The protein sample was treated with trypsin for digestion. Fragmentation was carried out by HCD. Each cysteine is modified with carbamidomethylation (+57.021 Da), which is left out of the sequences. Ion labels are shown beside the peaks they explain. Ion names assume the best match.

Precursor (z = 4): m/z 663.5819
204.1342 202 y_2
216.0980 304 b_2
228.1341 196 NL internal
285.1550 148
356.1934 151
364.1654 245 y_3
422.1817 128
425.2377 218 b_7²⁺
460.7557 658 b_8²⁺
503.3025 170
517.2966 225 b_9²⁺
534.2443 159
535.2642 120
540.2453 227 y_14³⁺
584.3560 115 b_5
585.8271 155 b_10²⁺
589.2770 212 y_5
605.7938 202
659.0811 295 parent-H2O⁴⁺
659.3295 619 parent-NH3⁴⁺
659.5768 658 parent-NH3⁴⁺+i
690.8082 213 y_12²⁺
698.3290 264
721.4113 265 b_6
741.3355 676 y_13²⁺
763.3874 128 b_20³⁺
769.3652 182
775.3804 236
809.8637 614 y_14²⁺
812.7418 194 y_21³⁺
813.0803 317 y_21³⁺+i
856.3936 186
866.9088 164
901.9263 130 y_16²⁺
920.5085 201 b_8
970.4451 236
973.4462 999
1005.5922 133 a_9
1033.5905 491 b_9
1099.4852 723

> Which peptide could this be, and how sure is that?
TNLVRHQAIHTGSRPFSCPQCGK 99%